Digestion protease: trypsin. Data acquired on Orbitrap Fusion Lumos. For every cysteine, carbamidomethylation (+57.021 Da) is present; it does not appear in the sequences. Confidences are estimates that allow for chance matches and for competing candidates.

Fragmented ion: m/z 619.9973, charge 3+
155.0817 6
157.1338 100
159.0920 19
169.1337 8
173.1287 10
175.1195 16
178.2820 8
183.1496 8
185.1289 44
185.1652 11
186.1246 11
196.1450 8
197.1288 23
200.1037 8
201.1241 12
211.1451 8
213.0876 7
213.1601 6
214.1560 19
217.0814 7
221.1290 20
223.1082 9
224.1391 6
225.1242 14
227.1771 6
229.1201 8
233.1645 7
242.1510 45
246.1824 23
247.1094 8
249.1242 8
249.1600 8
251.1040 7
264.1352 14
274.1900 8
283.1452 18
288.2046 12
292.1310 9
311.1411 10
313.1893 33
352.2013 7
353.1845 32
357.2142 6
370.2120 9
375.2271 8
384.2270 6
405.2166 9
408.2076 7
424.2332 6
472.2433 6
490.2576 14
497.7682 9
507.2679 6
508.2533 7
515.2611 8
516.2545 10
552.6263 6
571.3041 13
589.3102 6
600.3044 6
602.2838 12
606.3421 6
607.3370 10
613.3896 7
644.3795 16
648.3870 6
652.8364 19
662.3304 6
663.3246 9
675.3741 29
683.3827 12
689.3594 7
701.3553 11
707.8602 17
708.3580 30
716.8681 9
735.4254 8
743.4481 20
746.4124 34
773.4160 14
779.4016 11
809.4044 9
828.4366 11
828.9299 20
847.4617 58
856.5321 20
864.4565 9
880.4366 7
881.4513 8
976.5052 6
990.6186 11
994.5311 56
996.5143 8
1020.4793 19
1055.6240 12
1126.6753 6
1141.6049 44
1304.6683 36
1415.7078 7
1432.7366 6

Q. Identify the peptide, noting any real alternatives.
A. ALQLQYFFTAGKDEVK
Reliability: 99%

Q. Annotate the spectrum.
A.
* 157.1338 = a2
* 185.1289 = b2
* 186.1246 = internal GK
* 201.1241 = internal EV-CO
* 214.1560 = internal LQ-CO
* 221.1290 = internal FT-CO
* 229.1201 = internal EV
* 242.1510 = internal LQ
* 246.1824 = y2
* 249.1242 = internal FT
* 264.1352 = internal QY-CO
* 283.1452 = internal YF-CO
* 292.1310 = internal QY
* 311.1411 = internal YF
* 313.1893 = b3
* 357.2142 = y3-H2O
* 370.2120 = internal QLQ
* 375.2271 = y3
* 405.2166 = internal LQY
* 424.2332 = y8++
* 472.2433 = y4-H2O
* 490.2576 = y4
* 497.7682 = y9++
* 571.3041 = y10++
* 652.8364 = y11++
* 675.3741 = y6
* 707.8602 = y12-H2O++
* 708.3580 = y12-NH3++
* 716.8681 = y12++
* 746.4124 = y7
* 773.4160 = y13++
* 828.4366 = y14-H2O++
* 828.9299 = y14-NH3++
* 847.4617 = y8
* 994.5311 = y9
* 1141.6049 = y10
* 1304.6683 = y11
* 1415.7078 = y12-NH3
* 1432.7366 = y12